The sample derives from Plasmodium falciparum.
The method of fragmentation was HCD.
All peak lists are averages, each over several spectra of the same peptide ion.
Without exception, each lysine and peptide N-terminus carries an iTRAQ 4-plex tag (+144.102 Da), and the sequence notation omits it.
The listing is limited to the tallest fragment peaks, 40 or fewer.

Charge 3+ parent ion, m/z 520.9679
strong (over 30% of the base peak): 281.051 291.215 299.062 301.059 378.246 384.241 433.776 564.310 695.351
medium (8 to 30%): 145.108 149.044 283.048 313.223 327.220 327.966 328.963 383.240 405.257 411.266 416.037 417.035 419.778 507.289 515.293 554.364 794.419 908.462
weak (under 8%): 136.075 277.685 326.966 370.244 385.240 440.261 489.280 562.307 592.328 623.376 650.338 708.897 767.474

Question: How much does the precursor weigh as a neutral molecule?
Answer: Neutral mass = 3 × (m/z − 1.00728) = 1559.882 Da.

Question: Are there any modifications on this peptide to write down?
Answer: The answer is no.

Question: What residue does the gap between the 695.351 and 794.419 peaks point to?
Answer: Here the gap is 99.068, a match for valine (V) with its residue mass of 99.068.

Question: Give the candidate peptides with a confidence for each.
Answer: KHVNVMGESK (almost certain)

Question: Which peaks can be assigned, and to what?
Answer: 145.108 is whole tag; 277.685 is b2++; 291.215 is y1; 327.220 is b3++; 378.246 is y2; 384.241 is b4++; 433.776 is b5++; 489.280 is y3-H2O; 507.289 is y3; 515.293 is prec-NH3+++; 554.364 is b2; 564.310 is y4; 592.328 is b8++; 695.351 is y5; 767.474 is b4; 794.419 is y6; 908.462 is y7